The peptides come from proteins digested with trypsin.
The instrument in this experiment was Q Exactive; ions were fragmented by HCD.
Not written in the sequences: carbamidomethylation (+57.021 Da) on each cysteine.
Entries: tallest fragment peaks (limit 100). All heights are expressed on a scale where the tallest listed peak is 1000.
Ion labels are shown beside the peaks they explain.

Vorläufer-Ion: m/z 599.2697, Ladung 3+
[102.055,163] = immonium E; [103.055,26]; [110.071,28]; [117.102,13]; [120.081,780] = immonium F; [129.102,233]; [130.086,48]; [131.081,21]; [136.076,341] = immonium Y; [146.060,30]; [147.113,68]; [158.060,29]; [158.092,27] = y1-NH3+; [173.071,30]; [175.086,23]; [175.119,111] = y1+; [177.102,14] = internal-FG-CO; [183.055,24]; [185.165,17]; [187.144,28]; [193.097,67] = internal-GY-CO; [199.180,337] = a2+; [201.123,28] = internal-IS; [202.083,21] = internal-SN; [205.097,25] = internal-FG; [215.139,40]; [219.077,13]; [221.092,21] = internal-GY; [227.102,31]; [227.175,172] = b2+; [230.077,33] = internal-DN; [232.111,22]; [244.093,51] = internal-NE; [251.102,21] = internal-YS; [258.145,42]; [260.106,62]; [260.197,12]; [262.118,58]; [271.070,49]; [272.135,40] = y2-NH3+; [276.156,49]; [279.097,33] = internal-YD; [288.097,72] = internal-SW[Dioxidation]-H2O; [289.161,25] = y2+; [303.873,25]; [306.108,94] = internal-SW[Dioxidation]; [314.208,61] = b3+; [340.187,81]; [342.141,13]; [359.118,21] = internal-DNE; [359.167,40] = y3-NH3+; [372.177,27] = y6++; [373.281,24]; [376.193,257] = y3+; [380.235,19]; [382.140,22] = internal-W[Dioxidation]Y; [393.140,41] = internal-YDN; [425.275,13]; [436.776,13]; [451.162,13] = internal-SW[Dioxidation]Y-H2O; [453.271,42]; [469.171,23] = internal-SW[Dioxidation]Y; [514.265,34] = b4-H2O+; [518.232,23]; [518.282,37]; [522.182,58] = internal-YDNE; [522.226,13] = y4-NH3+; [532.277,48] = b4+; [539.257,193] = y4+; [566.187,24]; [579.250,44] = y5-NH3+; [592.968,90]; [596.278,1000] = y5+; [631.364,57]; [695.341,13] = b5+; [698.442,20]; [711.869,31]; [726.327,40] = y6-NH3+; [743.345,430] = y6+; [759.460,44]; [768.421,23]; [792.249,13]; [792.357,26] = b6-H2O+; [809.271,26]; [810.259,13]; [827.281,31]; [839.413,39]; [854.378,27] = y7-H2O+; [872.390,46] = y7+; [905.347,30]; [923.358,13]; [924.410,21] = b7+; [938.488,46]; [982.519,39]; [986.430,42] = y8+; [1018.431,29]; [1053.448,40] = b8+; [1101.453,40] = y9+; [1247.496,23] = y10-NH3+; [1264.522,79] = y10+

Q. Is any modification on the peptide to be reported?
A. Yes, dioxidation on W4.

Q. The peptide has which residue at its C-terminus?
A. Arginine, R.

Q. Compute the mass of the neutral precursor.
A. 1794.787 Da, which is the difference m/z − 1.00728 multiplied by 3.

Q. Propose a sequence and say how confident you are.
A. LISW[Dioxidation]YDNEFGYSNR - fairly confident

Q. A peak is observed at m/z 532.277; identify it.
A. Peak at m/z 532.277, assigned b4+: the first 4 residues (LISW), charge 1+.